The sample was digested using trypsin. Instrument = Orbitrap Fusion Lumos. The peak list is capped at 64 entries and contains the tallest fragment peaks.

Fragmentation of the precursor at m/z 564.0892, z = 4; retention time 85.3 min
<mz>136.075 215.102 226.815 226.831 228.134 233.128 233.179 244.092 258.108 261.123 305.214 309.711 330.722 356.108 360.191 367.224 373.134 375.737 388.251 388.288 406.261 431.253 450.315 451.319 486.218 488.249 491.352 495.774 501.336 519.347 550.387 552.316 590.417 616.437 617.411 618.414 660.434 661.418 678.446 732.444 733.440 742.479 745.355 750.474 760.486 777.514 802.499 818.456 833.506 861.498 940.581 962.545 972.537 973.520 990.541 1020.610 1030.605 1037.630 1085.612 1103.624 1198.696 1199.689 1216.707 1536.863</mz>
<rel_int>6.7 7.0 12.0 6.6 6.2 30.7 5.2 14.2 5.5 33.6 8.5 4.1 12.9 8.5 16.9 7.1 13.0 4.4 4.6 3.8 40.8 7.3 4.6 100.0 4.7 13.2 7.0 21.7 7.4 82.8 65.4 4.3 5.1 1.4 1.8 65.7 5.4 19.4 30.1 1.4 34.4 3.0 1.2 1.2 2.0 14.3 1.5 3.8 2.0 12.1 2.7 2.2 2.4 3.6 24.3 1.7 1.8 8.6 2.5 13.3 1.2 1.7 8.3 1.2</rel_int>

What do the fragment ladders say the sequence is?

The 4+ precursor at m/z 564.0892 corresponds to a neutral mass of 2252.328 Da.

From the C-terminus, the y series, with water plus one proton (19.018) as its origin:
y1 451.319: +432.301 = K(+304.21)
y2 550.387: +99.068 = V
y3 678.446: +128.059 = Q
y4 777.514: +99.068 = V
y5 940.581: +163.067 = Y
y6 1037.630: +97.049 = P
The gap from the last y ion to the whole peptide (MH+) is 1215.70, which corresponds to a stretch that the mass alone does not identify

b series, reading in from the N-terminus, initial value a proton (1.007):
b1 406.261: +405.254 = T with the terminal +304.21
b2 519.347: +113.086 = L/I
b3 618.414: +99.067 = V
b4 733.440: +115.026 = D
b5 861.498: +128.058 = Q
b6 990.541: +129.043 = E
b7 1103.624: +113.083 = L/I
b8 1216.707: +113.083 = L/I

The matching peptide is [TMTpro]-TIVDQELLPYVQVK[TMTpro]; 2252.328 Da is its calculated mass. The mass differences alone cannot distinguish L from I.

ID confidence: high, 99%
Marked peaks: y1 at 451.32; b2 at 519.35; b3 at 618.41; y2 at 550.39; b1 at 406.26; b4 at 733.44; int. PY at 261.12; int. PY-CO at 233.13; y3 at 678.45; b6 at 990.54; y3-NH3 at 661.42; int. PYV at 360.19; y4 at 777.51; int. DQ at 244.09; b7 at 1103.62; int. PYVQ at 488.25; int. DQE at 373.13; b5 at 861.50; y6 at 1037.63; cleaved tag at 305.21; b8 at 1216.71; b2-H2O at 501.34; int. VD at 215.10; a2 at 491.35; immonium Y at 136.08; int. VQ at 228.13; int. QE at 258.11; y3-H2O at 660.43; a3 at 590.42; int. DQEL at 486.22; b6-NH3 at 973.52; y5 at 940.58; b7-H2O at 1085.61; b6-H2O at 972.54; a6 at 962.55; a5 at 833.51; y4-NH3 at 760.49; b8-NH3 at 1199.69; y6-NH3 at 1020.61; b8-H2O at 1198.70